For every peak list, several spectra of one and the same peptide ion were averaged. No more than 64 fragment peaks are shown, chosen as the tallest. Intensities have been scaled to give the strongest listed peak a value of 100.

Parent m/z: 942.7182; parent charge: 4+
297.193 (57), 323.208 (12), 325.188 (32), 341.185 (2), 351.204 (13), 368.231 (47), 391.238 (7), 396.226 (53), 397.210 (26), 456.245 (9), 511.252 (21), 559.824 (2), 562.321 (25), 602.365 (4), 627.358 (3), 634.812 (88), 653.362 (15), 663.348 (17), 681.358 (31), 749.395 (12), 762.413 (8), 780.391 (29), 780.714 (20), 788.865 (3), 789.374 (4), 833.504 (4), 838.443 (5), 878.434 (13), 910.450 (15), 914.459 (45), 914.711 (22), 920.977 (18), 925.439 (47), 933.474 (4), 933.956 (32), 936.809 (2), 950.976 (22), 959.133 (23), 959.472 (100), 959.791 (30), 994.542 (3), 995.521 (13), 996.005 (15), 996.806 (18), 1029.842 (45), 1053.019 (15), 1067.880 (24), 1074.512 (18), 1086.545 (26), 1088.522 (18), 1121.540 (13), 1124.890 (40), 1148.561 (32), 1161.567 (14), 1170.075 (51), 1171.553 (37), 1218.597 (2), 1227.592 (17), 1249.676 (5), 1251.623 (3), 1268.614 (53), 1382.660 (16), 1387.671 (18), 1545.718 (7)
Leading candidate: GGPLADGIVITPSHNPPEDGGIKYNPPN(deam)GGPADTNVTK, probability 90%
PTMs: deamidation on N28 | Theoretical neutral mass: 3766.8438 Da | Cleavages seen: 18 of 37 | Protein match: Phosphoglucomutase (pgm, P36938) | Location: 134-171 | Stretches of unproven order: P3-L4, G7-I8, P12-N15, P17-D19, G20-K23, G29-D33, T34-K38
What each peak is:
297.193 57 a4+
323.208 12 ?
325.188 32 b4+
341.185 2 ?
351.204 13 ?
368.231 47 a5+
391.238 7 ?
396.226 53 b5+
397.210 26 int. PLAD
456.245 9 ?
511.252 21 b6+
559.824 2 ?
562.321 25 y5+
602.365 4 ?
627.358 3 ?
634.812 88 y13++
653.362 15 a8+
663.348 17 b8-H2O+
681.358 31 b8+
749.395 12 ?
762.413 8 b9-H2O+
780.391 29 ?
780.714 20 ?
788.865 3 ?
789.374 4 ?
833.504 4 ?
838.443 5 ?
878.434 13 ?
910.450 15 ?
914.459 45 ?
914.711 22 ?
920.977 18 ?
925.439 47 y27+++
933.474 4 ?
933.956 32 ?
936.809 2 ?
950.976 22 y19++
959.133 23 y28+++
959.472 100 y10+
959.791 30 ?
994.542 3 ?
995.521 13 ?
996.005 15 ?
996.806 18 y29+++
1029.842 45 y30+++
1053.019 15 ?
1067.880 24 ?
1074.512 18 y11+
1086.545 26 y32+++
1088.522 18 ?
1121.540 13 y22++
1124.890 40 y33+++
1148.561 32 y34+++
1161.567 14 y23-NH3++
1170.075 51 y23++
1171.553 37 y12+
1218.597 2 y36+++
1227.592 17 ?
1249.676 5 ?
1251.623 3 ?
1268.614 53 y13+
1382.660 16 y14+
1387.671 18 y27++
1545.718 7 y15+

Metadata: The sample under study is from Escherichia coli. Fragmentation mode: HCD.